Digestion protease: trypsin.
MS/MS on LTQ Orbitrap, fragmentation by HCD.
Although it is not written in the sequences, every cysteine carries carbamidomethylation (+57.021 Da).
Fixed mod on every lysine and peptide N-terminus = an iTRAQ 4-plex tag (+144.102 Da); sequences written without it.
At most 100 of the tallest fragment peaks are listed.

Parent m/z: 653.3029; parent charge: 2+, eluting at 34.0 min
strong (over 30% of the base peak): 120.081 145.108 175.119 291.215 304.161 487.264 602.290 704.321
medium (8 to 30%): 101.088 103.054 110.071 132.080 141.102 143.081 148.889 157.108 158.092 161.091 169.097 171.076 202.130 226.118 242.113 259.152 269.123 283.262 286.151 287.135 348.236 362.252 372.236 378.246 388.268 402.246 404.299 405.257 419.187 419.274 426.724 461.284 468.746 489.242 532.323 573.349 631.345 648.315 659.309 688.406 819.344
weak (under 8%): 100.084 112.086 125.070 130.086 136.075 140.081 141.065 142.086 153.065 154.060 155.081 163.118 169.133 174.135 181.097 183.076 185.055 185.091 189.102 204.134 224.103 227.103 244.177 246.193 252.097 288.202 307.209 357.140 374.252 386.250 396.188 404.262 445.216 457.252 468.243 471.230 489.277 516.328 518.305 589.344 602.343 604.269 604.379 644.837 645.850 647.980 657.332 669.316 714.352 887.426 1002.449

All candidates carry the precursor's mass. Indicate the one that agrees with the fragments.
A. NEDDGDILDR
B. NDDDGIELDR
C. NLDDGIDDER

C, peptide NLDDGIDDER. Matching b and y ions: 3 for A, 2 for B and 12 for C.

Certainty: near certain
Fragment matches: 112.086 imm R-17 | 145.108 cleaved tag | 157.108 y1-18 | 158.092 y1-17 | 175.119 y1 | 259.152 b1 | 286.151 y2-18 | 287.135 y2-17 | 304.161 y2 | 372.236 b2 | 419.187 y3 | 487.264 b3 | 602.290 b4 | 659.309 b5 | 704.321 y6 | 819.344 y7 | 887.426 b7 | 1002.449 b8